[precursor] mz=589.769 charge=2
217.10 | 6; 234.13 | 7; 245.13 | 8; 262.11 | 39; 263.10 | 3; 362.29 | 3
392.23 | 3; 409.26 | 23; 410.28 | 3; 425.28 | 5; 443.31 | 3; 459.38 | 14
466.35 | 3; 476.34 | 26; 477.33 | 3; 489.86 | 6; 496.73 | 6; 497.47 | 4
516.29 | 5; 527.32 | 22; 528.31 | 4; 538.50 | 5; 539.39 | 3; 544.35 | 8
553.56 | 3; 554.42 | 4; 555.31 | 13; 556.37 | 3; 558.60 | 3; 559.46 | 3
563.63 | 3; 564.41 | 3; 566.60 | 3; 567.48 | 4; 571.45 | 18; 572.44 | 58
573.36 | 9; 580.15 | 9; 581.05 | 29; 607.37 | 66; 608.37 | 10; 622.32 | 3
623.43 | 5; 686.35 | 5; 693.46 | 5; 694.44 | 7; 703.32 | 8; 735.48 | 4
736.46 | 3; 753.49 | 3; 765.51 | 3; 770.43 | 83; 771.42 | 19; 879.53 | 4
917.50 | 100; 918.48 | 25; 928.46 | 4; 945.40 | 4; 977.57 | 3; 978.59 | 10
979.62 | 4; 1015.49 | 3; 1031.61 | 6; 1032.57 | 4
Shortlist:
1. FNFYMNQSK: confident, 99%
Formula: C54H75N13O15S | Calculated mass: 1177.5226 Da | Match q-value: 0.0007 | Source protein: Uncharacterized protein (SAMN02745229_04003, A0A1M6G0C2) | Species: Butyrivibrio fibrisolvens | Precursor neutral mass: 1177.523 Da | Residues the ladder does not order: S8-K9
Explained peaks: 217.10 y2-NH3, 245.13 b2-NH3, 262.11 b2, 362.29 y3, 392.23 b3-NH3, 409.26 b3, 410.28 b3+i, 459.38 y7^2 or y4-NH3, 476.34 y4, 477.33 y4+i, 516.29 y8^2, 544.35 a4, 555.31 b4-NH3, 556.37 b4-NH3+i, 572.44 b4, 573.36 b4+i, 581.05 precursor-H2O^2, 607.37 y5, 608.37 y5+i, 686.35 b5-NH3, 703.32 b5, 753.49 y6-NH3, 770.43 y6, 771.42 y6+i, 917.50 y7, 918.48 y7+i, 928.46 b7-NH3, 945.40 b7, 1015.49 b8-NH3, 1031.61 y8

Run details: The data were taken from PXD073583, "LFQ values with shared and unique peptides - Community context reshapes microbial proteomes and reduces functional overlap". Synthetic consortia of gut-derived bacteria were grown as single cultures, pairwise cultures and four-member communities in YCFA medium with wheat straw fiber or fructose as the carbon source. Proteomes of cell pellets and supernatants were profiled to test how community partners, versus carbon source, shape each species' protein abundance and functional overlap. Peptides were generated by digestion with trypsin. Precursors were fragmented using CID. Fragment tolerance: 0.5 m/z.